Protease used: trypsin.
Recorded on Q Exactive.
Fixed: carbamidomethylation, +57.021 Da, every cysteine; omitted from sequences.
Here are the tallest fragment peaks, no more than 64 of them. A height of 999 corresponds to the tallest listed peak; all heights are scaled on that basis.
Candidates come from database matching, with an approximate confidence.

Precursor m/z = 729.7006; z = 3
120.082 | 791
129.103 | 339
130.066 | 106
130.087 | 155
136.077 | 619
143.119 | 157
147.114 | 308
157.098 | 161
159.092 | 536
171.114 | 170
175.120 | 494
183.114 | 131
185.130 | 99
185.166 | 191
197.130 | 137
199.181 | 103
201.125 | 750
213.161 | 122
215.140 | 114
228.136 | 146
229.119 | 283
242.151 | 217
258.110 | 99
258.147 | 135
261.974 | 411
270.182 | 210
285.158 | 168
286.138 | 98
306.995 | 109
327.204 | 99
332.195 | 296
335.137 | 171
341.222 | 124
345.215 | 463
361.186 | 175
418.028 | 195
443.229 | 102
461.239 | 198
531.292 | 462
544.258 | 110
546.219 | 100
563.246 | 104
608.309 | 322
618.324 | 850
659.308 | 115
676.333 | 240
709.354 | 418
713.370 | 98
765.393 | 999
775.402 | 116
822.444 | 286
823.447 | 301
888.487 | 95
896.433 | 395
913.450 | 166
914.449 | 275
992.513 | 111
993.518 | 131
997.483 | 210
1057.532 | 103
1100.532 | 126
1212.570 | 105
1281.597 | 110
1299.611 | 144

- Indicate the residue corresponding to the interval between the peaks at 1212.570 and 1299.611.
  gap=87.041; residue=serine (S); residue mass=87.032

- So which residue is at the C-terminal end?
  Arginine, symbol R.

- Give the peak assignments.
  765.393 → y7
618.324 → y6
120.082 → immonium F
201.125 → a2
136.077 → immonium Y
175.120 → y1
531.292 → y5
896.433 → y8
229.119 → b2
676.333 → b6
242.151 → int GIA
997.483 → y9
185.166 → int IV-CO
361.186 → y3
335.137 → int YGN
171.114 → int GI
285.158 → int GNI
143.119 → int GI-CO
228.136 → int NI
1299.611 → y13
258.147 → int LSG
213.161 → int IV
775.402 → b7
659.308 → b6-NH3
1281.597 → y13-H2O
1212.570 → y12
563.246 → b5
546.219 → b5-NH3
185.130 → int IA
327.204 → int NIV
888.487 → b8

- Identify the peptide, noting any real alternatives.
  DLYGNIVLSGGTTMFSGIADR
Estimated confidence: 0.99
Close rivals: nothing close

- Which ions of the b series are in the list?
  b2, b5, b6, b7 and b8.

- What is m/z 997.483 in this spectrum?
  You are looking at y9 at m/z 997.483, which corresponds to the last 9 residues (TMFSGIADR), charge 1+.

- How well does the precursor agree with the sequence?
  Theory gives m/z 729.6965; the error is then +5.6 ppm.

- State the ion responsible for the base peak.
  The identity of the m/z 765.393 peak is y7: the last 7 residues (FSGIADR), charge 1+.